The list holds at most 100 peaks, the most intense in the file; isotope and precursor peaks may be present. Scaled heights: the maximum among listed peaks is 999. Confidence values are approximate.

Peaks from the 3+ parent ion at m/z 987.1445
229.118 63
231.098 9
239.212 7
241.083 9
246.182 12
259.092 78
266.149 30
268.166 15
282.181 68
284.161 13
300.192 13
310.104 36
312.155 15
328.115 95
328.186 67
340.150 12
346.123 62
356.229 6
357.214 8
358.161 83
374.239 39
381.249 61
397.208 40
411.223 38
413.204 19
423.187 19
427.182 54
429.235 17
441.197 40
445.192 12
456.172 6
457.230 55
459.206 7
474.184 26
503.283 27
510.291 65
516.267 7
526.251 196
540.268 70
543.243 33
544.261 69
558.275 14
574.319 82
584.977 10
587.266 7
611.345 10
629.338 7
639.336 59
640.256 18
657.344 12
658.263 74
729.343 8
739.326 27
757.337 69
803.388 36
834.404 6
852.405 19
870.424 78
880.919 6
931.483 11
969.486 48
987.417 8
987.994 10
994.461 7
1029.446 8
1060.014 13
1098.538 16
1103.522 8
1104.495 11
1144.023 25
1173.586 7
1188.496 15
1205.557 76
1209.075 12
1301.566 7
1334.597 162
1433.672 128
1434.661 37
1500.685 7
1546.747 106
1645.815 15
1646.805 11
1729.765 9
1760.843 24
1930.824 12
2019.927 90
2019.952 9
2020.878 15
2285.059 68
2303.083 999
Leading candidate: VVEESIPSVGSDDVIVEC[Carbamidomethyl]NKNDAEQVK
Reliability: 0.98
Close rivals: none in contention
Molecular formula: C123H203N33O49S; Calculated monoisotopic mass: 2958.4128 Da; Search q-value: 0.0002; Protein's organism: Nitrososphaera viennensis; Precursor neutral mass: 2958.412 Da; Residues the ladder does not order: V1-E3, S8-V9, G10-D12, C18-N19, N21-D22, V26-K27
Matched peaks:
mz,ion
2303.083,y21
526.251,b5-H2O
1334.597,y11
1433.672,y12
1546.747,y13
328.115,int EES-H2O
2019.927,y18
358.161,int VEE
574.319,y5
259.092,int EE
1205.557,y10
544.261,b5
2285.059,y21-H2O
328.186,b3
229.118,int VE
346.123,int EES
639.336,b6-H2O
457.230,b4
374.239,y3
803.388,y7
543.243,int PSVGSD
266.149,int PSV-H2O
503.283,y4
1760.843,y15
429.235,a4
1645.815,y14
300.192,a3
284.161,int PSV
657.344,b6
246.182,y2
445.192,int VEES
340.150,int VEE-H2O
1646.805,y14 M+1
931.483,y8
231.098,int EE-CO
241.083,int EE-H2O
1103.522,y20++
357.214,y3-NH3
459.206,int EESI
516.267,a5
880.919,y15++
356.229,y3-H2O

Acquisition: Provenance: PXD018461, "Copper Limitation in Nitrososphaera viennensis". organism=Nitrososphaera viennensis EN76. Recorded for this sample: strain: EN76; material: cells; treatment: copper limitation (TETA chelator); time: 13 days; extract: TRIzol protein extract. Cleavage enzyme: trypsin. Acquisition instrument: Q Exactive Plus. Peaks come from MaxQuant's processed lists, in which most multiply charged fragments are given as 1+.